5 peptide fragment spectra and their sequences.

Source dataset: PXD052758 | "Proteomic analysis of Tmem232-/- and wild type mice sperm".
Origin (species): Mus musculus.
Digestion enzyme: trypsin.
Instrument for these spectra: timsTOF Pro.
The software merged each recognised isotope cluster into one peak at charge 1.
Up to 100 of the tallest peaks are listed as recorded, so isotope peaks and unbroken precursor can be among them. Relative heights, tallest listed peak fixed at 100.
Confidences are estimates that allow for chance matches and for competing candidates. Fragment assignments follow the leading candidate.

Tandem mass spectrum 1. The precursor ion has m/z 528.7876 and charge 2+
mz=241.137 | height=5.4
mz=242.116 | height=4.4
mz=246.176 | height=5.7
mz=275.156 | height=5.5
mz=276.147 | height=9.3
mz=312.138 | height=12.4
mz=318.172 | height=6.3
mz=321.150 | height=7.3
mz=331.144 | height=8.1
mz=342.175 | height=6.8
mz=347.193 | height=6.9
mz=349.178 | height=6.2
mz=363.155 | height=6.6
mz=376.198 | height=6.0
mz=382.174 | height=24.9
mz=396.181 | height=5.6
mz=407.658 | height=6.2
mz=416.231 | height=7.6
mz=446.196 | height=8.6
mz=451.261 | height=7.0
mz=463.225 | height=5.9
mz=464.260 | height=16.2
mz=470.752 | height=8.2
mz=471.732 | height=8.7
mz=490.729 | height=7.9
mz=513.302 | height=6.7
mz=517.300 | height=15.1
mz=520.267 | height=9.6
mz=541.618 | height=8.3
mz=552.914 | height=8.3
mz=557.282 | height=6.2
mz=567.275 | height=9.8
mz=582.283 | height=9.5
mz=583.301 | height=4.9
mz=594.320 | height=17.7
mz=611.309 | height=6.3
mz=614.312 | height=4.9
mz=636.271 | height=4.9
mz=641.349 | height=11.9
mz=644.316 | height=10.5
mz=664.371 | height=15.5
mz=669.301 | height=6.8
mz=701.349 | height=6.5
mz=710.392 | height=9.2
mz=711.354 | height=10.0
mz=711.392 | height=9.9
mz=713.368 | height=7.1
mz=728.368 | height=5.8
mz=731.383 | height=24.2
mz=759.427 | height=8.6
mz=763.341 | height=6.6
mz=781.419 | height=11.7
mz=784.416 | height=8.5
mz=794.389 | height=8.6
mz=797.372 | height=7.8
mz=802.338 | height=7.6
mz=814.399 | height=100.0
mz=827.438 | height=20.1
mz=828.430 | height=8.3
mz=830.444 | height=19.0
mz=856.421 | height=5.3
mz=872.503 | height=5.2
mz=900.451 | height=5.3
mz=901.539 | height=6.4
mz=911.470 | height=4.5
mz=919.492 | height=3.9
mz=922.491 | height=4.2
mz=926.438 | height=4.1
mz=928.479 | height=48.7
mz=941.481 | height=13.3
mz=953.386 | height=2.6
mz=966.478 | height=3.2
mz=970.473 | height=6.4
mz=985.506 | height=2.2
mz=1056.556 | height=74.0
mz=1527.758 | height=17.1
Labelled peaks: 347.193 y_3 +AEK, 517.300 y_5 +AV, 664.371 y_6 +F, 827.438 y_7 +Y, 928.479 y_8 +T, 611.309 b_5, 710.392 b_6 +V, 781.419 b_7 +A, 911.470 y_8-NH3, 520.267 prec-NH3(2+)
Peptide: KTYFAVAEK [99%]
Precursor mass error: -4.3 ppm
Stretches of unproven order: E8-K9

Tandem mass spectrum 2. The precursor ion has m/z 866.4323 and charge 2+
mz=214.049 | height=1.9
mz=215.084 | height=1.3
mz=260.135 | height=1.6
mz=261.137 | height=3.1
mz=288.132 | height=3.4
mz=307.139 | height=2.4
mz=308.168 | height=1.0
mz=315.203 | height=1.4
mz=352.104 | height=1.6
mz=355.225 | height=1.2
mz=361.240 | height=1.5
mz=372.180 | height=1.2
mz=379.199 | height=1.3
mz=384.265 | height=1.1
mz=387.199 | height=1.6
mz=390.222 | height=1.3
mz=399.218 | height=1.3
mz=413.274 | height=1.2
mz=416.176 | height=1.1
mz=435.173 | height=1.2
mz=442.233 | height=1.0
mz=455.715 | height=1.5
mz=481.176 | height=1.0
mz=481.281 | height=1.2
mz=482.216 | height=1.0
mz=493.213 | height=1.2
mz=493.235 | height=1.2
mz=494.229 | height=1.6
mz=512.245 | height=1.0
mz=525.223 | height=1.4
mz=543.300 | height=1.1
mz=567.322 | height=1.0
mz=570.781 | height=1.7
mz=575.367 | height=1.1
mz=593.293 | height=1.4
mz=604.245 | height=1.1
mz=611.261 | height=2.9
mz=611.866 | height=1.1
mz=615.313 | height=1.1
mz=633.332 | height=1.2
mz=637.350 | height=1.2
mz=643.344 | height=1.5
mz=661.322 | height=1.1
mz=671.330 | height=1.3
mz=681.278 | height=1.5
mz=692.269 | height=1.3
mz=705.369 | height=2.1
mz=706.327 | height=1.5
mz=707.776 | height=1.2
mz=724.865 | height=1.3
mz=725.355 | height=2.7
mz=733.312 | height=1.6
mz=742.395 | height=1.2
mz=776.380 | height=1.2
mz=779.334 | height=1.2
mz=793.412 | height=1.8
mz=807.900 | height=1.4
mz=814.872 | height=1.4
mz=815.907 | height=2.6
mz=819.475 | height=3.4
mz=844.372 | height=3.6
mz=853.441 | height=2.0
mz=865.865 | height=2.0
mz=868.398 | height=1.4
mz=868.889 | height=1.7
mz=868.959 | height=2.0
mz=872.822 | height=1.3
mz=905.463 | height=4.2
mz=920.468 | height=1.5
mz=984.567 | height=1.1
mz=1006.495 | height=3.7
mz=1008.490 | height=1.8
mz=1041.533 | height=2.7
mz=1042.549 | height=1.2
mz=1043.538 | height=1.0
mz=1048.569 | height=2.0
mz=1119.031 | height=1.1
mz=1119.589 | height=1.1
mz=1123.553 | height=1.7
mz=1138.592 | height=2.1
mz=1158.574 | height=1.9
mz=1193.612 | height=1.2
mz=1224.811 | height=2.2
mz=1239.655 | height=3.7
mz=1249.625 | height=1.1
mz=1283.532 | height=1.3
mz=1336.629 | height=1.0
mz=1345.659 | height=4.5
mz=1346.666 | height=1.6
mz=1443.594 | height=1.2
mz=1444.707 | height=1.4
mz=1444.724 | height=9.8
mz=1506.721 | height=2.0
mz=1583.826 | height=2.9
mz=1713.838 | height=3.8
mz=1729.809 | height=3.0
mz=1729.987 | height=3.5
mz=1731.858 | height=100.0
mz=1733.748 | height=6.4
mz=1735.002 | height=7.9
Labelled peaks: 307.139 y_2 +C(cam)K, 493.213 y_3 +W, 705.369 y_5 +IV, 1345.659 y_11, 1444.724 y_12 +V, 815.907 y_13(2+) +W, 288.132 b_2 +TW, 387.199 b_3 +V, 570.781 b_10(2+), 1239.655 b_11 +V, 260.135 a_2, 1346.666 y_11 isotope
Peptide: TWVSTDHLSIVWC(cam)K [90%]
Precursor mass error: +2.9 ppm
Stretches of unproven order: S4-S9, C13-K14

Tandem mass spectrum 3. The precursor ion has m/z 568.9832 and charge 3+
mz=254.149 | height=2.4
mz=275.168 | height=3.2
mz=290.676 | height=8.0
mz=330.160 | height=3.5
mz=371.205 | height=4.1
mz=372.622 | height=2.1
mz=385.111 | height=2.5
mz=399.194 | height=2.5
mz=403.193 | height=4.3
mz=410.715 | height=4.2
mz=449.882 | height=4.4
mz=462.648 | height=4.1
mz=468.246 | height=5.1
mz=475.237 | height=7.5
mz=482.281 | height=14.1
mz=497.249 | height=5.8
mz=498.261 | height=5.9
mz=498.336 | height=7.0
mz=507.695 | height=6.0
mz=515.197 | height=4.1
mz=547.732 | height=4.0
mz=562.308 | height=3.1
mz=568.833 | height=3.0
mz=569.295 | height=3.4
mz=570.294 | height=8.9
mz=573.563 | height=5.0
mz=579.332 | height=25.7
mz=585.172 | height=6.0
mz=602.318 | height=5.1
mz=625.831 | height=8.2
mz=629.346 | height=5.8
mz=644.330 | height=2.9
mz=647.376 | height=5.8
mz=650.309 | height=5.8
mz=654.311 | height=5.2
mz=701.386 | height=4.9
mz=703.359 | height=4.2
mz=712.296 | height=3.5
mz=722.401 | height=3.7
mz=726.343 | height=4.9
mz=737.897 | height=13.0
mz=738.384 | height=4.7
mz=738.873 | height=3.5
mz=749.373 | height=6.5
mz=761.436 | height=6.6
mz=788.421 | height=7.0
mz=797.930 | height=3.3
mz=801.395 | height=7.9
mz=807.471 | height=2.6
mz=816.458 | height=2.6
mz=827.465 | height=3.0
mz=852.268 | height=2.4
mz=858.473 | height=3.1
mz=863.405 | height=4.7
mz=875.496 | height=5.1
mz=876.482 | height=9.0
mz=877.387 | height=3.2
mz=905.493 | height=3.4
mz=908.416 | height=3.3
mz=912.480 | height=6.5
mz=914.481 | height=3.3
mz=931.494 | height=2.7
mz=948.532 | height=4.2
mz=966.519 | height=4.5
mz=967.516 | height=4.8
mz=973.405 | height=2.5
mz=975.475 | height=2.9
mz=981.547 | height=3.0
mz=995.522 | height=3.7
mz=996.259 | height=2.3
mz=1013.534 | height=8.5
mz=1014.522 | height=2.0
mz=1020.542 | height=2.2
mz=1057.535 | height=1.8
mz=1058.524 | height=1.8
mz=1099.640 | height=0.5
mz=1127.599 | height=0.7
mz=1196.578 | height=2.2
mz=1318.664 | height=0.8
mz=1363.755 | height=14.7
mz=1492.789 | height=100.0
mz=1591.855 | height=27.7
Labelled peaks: 482.281 y_4, 579.332 y_5 +P, 625.831 y_11(2+), 1363.755 y_12 +L, 1492.789 y_13 +E, 1591.855 y_14 +V, 912.480 b_8, 1013.534 b_9 +T, 562.308 y_5-NH3, 737.897 y_13-H2O(2+), 738.384 y_13-NH3(2+), 995.522 b_9-H2O, 498.261 b_9-H2O(2+)
Peptide: LVELERGDTLPHGLR [99%]
Precursor mass error: -2.4 ppm
Stretches of unproven order: E5-D8, H12-R15

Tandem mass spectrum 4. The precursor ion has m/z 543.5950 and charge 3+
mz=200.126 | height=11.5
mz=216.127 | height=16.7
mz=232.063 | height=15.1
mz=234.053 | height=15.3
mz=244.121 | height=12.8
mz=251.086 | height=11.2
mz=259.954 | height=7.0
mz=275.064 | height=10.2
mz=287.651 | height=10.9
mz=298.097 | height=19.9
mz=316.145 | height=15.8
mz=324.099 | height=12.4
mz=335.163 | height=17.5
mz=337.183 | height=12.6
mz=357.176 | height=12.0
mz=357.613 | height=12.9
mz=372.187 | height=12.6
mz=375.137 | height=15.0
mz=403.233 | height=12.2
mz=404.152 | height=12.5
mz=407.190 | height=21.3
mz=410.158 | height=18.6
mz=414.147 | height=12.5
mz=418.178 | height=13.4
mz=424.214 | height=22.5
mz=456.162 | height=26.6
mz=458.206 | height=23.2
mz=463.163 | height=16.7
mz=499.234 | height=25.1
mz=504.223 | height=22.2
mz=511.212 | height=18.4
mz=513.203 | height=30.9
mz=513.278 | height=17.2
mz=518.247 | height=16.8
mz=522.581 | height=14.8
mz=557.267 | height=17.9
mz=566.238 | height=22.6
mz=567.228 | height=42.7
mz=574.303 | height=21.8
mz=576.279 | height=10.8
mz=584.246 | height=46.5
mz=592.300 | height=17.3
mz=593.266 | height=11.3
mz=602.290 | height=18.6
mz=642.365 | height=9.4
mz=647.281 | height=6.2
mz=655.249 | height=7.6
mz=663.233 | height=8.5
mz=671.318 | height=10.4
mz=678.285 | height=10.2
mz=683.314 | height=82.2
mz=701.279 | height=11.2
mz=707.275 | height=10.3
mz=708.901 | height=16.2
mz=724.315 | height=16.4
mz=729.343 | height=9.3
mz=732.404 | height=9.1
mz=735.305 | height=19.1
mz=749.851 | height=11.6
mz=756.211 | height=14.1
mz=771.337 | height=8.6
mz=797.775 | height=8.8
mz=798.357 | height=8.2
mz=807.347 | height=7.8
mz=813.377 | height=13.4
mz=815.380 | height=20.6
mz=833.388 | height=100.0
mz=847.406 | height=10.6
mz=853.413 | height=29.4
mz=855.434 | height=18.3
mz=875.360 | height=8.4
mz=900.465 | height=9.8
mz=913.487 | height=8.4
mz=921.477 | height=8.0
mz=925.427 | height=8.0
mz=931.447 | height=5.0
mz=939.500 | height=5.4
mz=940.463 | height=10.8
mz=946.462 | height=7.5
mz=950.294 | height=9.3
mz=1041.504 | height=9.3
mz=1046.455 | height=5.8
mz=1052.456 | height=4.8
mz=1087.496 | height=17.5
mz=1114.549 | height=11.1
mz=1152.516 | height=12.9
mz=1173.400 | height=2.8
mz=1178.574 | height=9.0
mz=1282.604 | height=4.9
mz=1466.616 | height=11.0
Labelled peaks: 424.214 y_3 +YNK, 584.246 y_4 +C(cam), 683.314 y_5 +V, 853.413 y_7 +GL, 940.463 y_8 +S, 602.290 b_5, 833.388 b_8 +SSG, 946.462 b_9 +L, 407.190 y_3-NH3, 566.238 y_4-H2O, 567.228 y_4-NH3, 671.318 b_6-H2O, 815.380 b_8-H2O
Peptide: VKC(cam)DVSSGLVC(cam)YNK [99%]
Precursor mass error: -4.1 ppm
Stretches of unproven order: V1-V5, Y12-K14

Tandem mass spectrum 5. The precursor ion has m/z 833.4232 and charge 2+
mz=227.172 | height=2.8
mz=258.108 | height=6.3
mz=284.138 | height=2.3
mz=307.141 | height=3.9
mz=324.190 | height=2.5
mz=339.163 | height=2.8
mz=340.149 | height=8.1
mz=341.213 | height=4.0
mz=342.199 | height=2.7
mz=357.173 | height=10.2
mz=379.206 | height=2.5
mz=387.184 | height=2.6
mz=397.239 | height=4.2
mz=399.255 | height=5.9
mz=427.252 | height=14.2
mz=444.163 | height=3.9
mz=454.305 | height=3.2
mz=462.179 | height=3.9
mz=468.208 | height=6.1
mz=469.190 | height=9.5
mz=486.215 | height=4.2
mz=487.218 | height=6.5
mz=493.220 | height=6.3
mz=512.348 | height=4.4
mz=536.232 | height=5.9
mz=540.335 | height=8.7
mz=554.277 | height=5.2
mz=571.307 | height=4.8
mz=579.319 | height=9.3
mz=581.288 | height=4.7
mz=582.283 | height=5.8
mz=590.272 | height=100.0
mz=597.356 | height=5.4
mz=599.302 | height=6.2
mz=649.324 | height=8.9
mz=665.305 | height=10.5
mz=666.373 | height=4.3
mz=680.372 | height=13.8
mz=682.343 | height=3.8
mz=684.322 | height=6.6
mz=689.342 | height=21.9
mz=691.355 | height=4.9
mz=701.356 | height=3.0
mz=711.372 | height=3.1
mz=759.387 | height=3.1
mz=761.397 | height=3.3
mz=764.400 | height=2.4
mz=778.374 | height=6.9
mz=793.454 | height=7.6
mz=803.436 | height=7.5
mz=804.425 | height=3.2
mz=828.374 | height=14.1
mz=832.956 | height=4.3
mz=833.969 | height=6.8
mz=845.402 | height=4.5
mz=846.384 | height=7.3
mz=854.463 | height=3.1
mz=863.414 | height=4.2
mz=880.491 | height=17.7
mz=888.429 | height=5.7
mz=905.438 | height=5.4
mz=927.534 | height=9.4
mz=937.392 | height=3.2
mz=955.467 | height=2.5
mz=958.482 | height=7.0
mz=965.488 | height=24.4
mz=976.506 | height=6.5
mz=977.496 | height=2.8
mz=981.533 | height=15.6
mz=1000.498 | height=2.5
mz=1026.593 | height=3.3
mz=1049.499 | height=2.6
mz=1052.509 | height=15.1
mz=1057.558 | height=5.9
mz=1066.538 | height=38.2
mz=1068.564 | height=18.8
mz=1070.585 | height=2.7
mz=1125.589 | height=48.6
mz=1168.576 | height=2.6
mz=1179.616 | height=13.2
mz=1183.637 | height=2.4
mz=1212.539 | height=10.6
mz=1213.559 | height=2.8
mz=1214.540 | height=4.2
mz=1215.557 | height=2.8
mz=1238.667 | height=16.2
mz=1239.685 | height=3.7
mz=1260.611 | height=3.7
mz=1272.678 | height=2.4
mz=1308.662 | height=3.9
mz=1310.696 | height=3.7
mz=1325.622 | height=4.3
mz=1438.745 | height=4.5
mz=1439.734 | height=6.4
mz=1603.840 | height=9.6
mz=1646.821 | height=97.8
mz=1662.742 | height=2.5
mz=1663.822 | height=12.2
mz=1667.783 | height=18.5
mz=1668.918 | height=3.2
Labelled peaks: 307.141 y_2 +C(cam)K, 493.220 y_3 +W, 590.272 y_4 +P, 689.342 y_5 +V, 965.488 y_7 +YL, 1066.538 y_8 +T, 1179.616 y_9 +I, 1308.662 y_10 +E, 258.108 b_2 +QE, 357.173 b_3 +V, 486.215 b_4 +E, 599.302 b_5 +I, 863.414 b_7 +TY, 976.506 b_8 +L, 1049.499 y_8-NH3, 339.163 b_3-H2O, 340.149 b_3-NH3, 468.208 b_4-H2O, 469.190 b_4-NH3, 581.288 b_5-H2O, 582.283 b_5-NH3, 682.343 b_6-H2O, 845.402 b_7-H2O, 846.384 b_7-NH3, 958.482 b_8-H2O, 1057.558 b_9-H2O, 571.307 a_5, 324.190 internal VEI-H2O, 342.199 internal VEI
Peptide: QEVEITYLVPWC(cam)K via the M+1 peak [90%]
Stretches of unproven order: Q1-E2, C12-K13